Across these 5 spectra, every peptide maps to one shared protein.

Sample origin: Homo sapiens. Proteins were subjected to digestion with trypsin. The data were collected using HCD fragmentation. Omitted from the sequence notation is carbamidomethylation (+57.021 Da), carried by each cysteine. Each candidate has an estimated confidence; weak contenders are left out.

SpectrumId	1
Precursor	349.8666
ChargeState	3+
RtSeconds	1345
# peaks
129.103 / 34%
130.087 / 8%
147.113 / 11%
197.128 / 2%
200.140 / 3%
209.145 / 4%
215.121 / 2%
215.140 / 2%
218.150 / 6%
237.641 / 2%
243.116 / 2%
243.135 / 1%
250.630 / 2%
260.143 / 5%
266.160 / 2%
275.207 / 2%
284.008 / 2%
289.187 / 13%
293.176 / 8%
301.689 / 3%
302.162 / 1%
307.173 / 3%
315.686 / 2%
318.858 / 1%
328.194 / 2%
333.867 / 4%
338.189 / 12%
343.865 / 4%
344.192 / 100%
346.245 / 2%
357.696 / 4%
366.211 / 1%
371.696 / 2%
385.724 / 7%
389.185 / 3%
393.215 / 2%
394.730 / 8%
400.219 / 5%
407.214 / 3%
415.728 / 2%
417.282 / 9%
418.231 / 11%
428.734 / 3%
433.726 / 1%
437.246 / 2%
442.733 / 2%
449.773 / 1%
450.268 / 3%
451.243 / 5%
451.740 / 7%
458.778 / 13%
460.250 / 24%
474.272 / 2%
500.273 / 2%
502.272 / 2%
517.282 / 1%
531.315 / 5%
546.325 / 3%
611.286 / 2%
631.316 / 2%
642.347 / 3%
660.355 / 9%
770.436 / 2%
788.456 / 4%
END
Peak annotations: 147.11 is y1 +K, 218.15 is y2 +A, 289.19 is y3 +A, 418.23 is y4 +E, 531.32 is y5 +L, 266.16 is y5++, 660.36 is y6 +E, 788.46 is y7 +K, 394.73 is y7++, 460.25 is y8++ +M, 260.14 is b2 +KM, 517.28 is b4 +KE, 315.69 is b5++ +L, 415.73 is b7++ +EA, 451.24 is b8++ +A, 129.10 is y1-H2O, 130.09 is y1-NH3, 200.14 is y2-H2O, 400.22 is y4-H2O, 642.35 is y6-H2O, 770.44 is y7-H2O, 385.72 is y7-H2O++, 451.74 is y8-NH3++, 243.12 is b2-NH3, 250.63 is b4-NH3++, 307.17 is b5-NH3++, 371.70 is b6-NH3++, 407.21 is b7-NH3++, 442.73 is b8-NH3++, 343.87 is prec-H2O+++, 344.19 is prec-NH3+++, 215.14 is int. EL-CO, 243.14 is int. EL, 389.19 is int. MKE, 500.27 is int. KELE, 502.27 is int. MKEL
Best candidate: KMKELEAAK
How sure: 99%

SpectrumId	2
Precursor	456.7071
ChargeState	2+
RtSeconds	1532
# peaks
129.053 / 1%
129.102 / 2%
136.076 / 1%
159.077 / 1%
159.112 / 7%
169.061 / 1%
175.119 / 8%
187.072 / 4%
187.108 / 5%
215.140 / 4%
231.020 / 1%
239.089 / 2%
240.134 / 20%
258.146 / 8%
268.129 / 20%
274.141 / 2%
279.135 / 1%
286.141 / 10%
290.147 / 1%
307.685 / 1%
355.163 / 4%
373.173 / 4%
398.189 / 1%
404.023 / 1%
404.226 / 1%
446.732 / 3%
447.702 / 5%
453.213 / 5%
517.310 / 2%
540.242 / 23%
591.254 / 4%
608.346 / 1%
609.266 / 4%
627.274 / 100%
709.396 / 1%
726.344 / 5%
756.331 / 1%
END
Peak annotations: 175.12 is y1 +R, 290.15 is y2 +D, 453.21 is y3 +Y, 540.24 is y4 +S, 627.27 is y5 +S, 726.34 is y6 +V, 187.07 is b2 +[Acetyl]-GS, 286.14 is b3 +V, 373.17 is b4 +S, 609.27 is y5-H2O, 398.19 is y7-H2O++, 169.06 is b2-H2O, 268.13 is b3-H2O, 355.16 is b4-H2O, 159.08 is a2, 258.15 is a3, 447.70 is prec-H2O++, 159.11 is int. SV-CO, 187.11 is int. SV, 274.14 is int. SVS, 136.08 is Y immonium
Best candidate: [Acetyl]-GSVSSYDR
How sure: 99%

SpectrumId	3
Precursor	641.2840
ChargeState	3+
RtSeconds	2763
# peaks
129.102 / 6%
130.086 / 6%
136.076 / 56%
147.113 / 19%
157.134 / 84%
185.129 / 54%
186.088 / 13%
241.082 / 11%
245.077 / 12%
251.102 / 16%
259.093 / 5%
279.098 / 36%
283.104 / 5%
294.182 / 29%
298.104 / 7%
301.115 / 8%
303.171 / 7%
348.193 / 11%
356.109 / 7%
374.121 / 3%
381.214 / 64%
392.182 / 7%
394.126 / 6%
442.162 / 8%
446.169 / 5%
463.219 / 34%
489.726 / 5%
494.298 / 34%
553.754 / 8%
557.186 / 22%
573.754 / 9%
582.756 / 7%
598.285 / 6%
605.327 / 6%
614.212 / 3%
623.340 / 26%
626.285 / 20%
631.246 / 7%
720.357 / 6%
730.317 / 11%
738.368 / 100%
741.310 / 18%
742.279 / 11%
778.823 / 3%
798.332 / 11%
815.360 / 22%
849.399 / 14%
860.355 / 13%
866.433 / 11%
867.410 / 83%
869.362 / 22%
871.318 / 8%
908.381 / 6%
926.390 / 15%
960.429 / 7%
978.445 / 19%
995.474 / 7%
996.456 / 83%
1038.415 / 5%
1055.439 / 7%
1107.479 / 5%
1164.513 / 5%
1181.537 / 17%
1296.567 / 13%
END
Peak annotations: 147.11 is y1 +K, 294.18 is y2 +F, 381.21 is y3 +S, 494.30 is y4 +L, 623.34 is y5 +E, 738.37 is y6 +D, 867.41 is y7 +Q[Deamidated], 996.46 is y8 +E, 1181.54 is y10 +GQ, 1296.57 is y11 +D, 730.32 is y12++ +Y, 869.36 is y14++ +YD, 185.13 is b2 +AL, 348.19 is b3 +Y, 463.22 is b4 +D, 626.29 is b5 +Y, 741.31 is b6 +D, 798.33 is b7 +G, 926.39 is b8 +Q, 1055.44 is b9 +E, 129.10 is y1-H2O, 130.09 is y1-NH3, 605.33 is y5-H2O, 303.17 is y5-H2O++, 720.36 is y6-H2O, 849.40 is y7-H2O, 978.45 is y8-H2O, 489.73 is y8-H2O++, 1107.48 is y9-NH3, 553.75 is y9-H2O++, 1164.51 is y10-NH3, 582.76 is y10-NH3++, 778.82 is y13-H2O++, 860.36 is y14-H2O++, 908.38 is b8-H2O, 1038.42 is b9-NH3, 157.13 is a2, 598.29 is a5, 186.09 is int. GQ, 241.08 is int. EQ[Deamidated]-H2O, 245.08 is int. Q[Deamidated]D, 251.10 is int. YD-CO, 259.09 is int. EQ[Deamidated], 279.10 is int. YD, 301.12 is int. DGQ, 356.11 is int. EQ[Deamidated]D-H2O, 374.12 is int. EQ[Deamidated]D, 392.18 is int. LYD, 394.13 is int. DYD, 442.16 is int. YDY, 557.19 is int. YDYD, 136.08 is Y immonium
Best candidate: ALYDYDGQEQ[Deamidated]DELSFK
How sure: 99%

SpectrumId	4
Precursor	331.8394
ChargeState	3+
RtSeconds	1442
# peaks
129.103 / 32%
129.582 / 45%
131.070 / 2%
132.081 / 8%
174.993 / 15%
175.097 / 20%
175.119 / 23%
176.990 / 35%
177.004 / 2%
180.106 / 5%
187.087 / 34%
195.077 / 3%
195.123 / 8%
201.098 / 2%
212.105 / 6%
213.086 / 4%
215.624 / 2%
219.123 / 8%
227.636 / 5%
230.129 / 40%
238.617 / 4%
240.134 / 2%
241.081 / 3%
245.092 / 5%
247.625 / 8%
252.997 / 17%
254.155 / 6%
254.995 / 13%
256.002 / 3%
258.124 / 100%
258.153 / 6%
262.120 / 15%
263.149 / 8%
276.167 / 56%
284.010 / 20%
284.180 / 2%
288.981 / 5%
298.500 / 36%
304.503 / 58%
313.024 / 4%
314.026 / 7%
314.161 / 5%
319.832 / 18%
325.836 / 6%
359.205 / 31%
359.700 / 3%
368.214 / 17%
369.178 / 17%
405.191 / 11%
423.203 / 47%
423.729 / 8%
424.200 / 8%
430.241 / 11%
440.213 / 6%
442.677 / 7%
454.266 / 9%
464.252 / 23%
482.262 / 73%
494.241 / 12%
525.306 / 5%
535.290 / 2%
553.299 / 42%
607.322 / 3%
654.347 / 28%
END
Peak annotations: 175.12 is y1 +R, 276.17 is y2 +T, 423.20 is y3 +M[Oxidation], 212.11 is y3++, 494.24 is y4 +A, 247.63 is y4++, 607.32 is y5 +L, 368.21 is y6++ +K, 129.58 is y2-H2O++, 405.19 is y3-H2O, 180.11 is y3-CH4SO++, 430.24 is y4-CH4SO, 215.62 is y4-CH4SO++, 238.62 is y4-H2O++, 359.21 is y6-H2O++, 359.70 is y6-NH3++, 423.73 is y7-H2O++, 241.08 is b2-H2O, 369.18 is b3-H2O, 482.26 is b4-H2O, 553.30 is b5-H2O, 654.35 is b6-CH4SO, 325.84 is prec-H2O+++
Best candidate: EEKLAM[Oxidation]TR
How sure: 99%

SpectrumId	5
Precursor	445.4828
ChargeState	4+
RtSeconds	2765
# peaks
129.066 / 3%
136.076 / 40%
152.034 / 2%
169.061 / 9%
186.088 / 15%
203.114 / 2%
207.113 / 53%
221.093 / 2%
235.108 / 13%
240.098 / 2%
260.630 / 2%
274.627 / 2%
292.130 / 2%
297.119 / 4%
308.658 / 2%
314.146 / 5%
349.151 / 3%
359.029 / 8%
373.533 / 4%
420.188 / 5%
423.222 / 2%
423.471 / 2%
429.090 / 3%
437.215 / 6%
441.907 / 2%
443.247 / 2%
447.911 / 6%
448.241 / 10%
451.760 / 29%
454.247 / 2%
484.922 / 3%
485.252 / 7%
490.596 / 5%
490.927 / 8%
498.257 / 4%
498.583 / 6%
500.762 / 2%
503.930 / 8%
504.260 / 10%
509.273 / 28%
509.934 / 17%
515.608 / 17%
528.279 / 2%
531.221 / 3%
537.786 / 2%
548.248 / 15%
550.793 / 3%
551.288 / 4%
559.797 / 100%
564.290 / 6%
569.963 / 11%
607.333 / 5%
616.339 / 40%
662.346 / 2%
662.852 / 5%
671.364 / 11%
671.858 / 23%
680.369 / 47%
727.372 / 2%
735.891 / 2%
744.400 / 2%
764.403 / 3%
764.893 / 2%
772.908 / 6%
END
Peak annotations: 451.76 is y6++, 509.27 is y7++ +D, 559.80 is y8++ +T, 373.53 is y8+++, 616.34 is y9++ +L, 680.37 is y10++ +Q, 744.40 is y11++ +Q, 772.91 is y12++ +G, 515.61 is y12+++, 569.96 is y13+++ +Y, 235.11 is b2 +AY, 292.13 is b3 +G, 420.19 is b4 +Q, 548.25 is b5 +Q, 443.25 is y6-NH3++, 500.76 is y7-NH3++, 550.79 is y8-H2O++, 551.29 is y8-NH3++, 607.33 is y9-H2O++, 671.36 is y10-H2O++, 671.86 is y10-NH3++, 735.89 is y11-NH3++, 764.40 is y12-NH3++, 531.22 is b5-NH3, 207.11 is a2, 186.09 is int. GQ, 221.09 is int. YG, 314.15 is int. GQQ, 349.15 is int. YGQ, 136.08 is Y immonium
Best candidate: AYGQQLTDWAKRWR
How sure: 99%

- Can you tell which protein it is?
  Protein kinase C and casein kinase substrate in neurons protein 1 (PACSIN1, Q9BY11).

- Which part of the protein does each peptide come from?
  AYGQQLTDWAKRWR (55-68), KMKELEAAK (149-157), EEKLAMTR (166-173), GSVSSYDR (345-352), ALYDYDGQEQDELSFK (392-407).

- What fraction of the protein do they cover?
  covered=55; length=444 residues; coverage=12%